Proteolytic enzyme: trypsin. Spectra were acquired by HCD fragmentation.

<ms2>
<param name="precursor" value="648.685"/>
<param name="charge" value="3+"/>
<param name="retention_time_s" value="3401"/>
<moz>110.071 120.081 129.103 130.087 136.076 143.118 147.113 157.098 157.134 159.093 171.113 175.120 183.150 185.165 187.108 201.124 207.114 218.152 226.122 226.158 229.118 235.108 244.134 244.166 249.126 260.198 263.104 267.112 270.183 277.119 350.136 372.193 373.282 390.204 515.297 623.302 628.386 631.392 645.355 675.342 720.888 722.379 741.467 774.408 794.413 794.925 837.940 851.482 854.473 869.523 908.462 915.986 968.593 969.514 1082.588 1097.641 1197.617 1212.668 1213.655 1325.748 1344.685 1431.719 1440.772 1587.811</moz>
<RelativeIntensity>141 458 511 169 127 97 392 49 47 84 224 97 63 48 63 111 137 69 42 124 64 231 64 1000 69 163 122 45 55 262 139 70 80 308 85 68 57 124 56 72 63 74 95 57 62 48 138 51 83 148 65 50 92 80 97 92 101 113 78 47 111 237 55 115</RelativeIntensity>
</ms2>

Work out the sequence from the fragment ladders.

The precursor m/z of 648.685 at charge 3+ translates to a neutral mass of 1943.033 Da.

y series, C-terminal residue first, counted from water plus a proton (19.018):
y1 147.113: +128.095 = K
y2 244.166: +97.053 = P
y4 515.297: +271.131 = a gap consistent with D + R
y5 628.386: +113.089 = L/I
y6 741.467: +113.081 = L/I
y7 869.523: +128.056 = Q
y8 968.593: +99.070 = V
y9 1097.641: +129.048 = E
y10 1212.668: +115.027 = D
y11 1325.748: +113.080 = L/I
y12 1440.772: +115.024 = D
MH+ minus the last y ion: 503.27 = residues not identified by this step

b series (read from the N-terminus; start 1.007, a proton):
b2 171.113: +170.106 = a gap consistent with A + V, or G + L/I
b3 270.183: +99.070 = V

The complement of y 1440.772 lies 234.09 from b 270.183: a gap consistent with A + Y, or F + S, or H + P

The steps fix (170.106 Da)V(234.09 Da)DLDEVQLL(271.131 Da)PK, where a mass stands for residues that they leave open. L = Leu or Ile.

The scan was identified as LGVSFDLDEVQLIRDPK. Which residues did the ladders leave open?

170.106: LG, 170.106 by calculation
234.09: SF, 234.100 by calculation
271.131: RD, 271.128 by calculation
Its calculated mass is 1943.036 Da, and the precursor gives 1943.033.

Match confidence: 99%
Fragment assignments: 120.081 (F immonium); 129.103 (y1-H2O+); 130.087 (y1-NH3+); 143.118 (a2+); 147.113 (y1+); 157.098 (internal GV); 171.113 (b2+); 187.108 (internal VS); 201.124 (internal DL-CO); 207.114 (internal SF-CO); 226.158 (y2-H2O+); 229.118 (internal DL); 235.108 (internal SF); 244.166 (y2+); 263.104 (internal FD); 270.183 (b3+); 350.136 (internal SFD); 515.297 (y4+); 628.386 (y5+); 720.888 (y12++); 741.467 (y6+); 837.940 (y14++); 869.523 (y7+); 915.986 (y16++); 968.593 (y8+); 1097.641 (y9+); 1212.668 (y10+); 1325.748 (y11+); 1440.772 (y12+)